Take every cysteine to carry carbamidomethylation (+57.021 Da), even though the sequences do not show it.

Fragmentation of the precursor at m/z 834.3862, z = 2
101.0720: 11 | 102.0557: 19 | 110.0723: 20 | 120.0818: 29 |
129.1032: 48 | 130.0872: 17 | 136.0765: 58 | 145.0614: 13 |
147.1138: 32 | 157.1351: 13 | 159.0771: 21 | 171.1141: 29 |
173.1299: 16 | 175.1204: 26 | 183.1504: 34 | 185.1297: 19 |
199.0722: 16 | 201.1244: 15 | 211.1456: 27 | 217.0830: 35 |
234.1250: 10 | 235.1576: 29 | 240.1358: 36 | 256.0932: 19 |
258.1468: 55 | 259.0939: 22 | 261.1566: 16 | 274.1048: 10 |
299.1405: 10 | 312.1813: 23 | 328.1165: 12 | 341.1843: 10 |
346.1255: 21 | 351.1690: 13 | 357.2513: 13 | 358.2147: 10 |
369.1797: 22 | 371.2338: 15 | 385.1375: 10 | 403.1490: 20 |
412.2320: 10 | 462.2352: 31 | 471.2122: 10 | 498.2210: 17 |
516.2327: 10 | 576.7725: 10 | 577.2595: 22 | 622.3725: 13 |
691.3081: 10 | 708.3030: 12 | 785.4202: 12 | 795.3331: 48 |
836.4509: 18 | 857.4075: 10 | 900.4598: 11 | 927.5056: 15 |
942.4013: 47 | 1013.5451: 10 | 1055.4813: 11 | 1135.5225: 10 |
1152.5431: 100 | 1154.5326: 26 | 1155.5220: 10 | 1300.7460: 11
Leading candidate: LGSEEPLFSMDSNNK [confident]
PTMs: none
Chemical formula: C70H110N18O27S
Monoisotopic mass: 1666.7509 Da
Error: +4.2 ppm
Matched intensity: 63%
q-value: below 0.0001
Organism: Candida albicans
Measured neutral mass: 1666.758 Da
Stretches of unproven order: L1-G2, S12-N13
Assigned peaks: [(147.1138, "y1"), (261.1566, "y2"), (462.2352, "y4"), (577.2595, "y5"), (708.3030, "y6"), (795.3331, "y7"), (942.4013, "y8"), (1055.4813, "y9"), (1152.5431, "y10"), (576.7725, "y10^2"), (171.1141, "b2"), (258.1468, "b3"), (516.2327, "b5"), (129.1032, "y1-18"), (130.0872, "y1-17"), (1135.5225, "y10-17"), (240.1358, "b3-18"), (369.1797, "b4-18"), (498.2210, "b5-18"), (145.0614, "int GS"), (183.1504, "int PL-28"), (199.0722, "int SE-18"), (211.1456, "int PL"), (217.0830, "int SE"), (256.0932, "int GSE-18"), (259.0939, "int EE"), (274.1048, "int GSE"), (328.1165, "int SEE-18"), (346.1255, "int SEE"), (358.2147, "int PLF"), (403.1490, "int GSEE"), (102.0557, "imm(E)"), (120.0818, "imm(F)")]

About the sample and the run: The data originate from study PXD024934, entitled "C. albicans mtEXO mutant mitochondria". This one is from Candida albicans. Sample details: material: isolated mitochondria; extract: FASP trypsin digest. Digested with trypsin. Mass spectrometer LTQ Orbitrap Elite, fragmentation HCD.